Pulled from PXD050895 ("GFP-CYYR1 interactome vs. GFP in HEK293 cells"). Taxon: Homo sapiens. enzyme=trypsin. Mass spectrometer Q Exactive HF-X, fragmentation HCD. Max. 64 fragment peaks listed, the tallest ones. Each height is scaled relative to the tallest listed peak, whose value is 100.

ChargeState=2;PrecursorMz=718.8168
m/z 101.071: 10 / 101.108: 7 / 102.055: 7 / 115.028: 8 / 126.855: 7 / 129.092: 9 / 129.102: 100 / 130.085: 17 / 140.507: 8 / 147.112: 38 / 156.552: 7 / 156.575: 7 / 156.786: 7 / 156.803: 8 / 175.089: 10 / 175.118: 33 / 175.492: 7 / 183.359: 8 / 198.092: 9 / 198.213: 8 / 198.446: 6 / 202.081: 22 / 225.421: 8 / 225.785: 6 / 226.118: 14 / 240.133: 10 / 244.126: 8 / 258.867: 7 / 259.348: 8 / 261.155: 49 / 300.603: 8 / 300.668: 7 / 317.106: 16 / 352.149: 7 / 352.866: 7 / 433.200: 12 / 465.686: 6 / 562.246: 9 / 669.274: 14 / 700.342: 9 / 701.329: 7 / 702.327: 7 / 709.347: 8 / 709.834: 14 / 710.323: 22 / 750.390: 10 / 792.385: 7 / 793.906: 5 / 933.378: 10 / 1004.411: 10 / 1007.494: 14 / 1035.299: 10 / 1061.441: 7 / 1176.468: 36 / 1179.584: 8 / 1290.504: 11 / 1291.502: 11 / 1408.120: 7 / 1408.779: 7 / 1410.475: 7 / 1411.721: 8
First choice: VCQGEREMAGDNK, 99%
Calculated monoisotopic mass: 1435.6184 Da; Mass error: +0.5 ppm; Bond coverage: 6 of 12; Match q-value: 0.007; Species: Homo sapiens; Order not shown by the fragments: C2-M8
Fragment matches: imm(Q) (101.07) | imm(K) (101.11) | imm(E) (102.06) | y1-H2O (129.10) | y1-NH3 (130.09) | y1 (147.11) | a2 (175.09) | y2-NH3 (244.13) | y2 (261.16) | y4 (433.20) | y12²⁺ (669.27) | b8 (933.38) | b9 (1004.41) | b10 (1061.44) | b11 (1176.47) | b12 (1290.50) | b12 isotope (1291.50)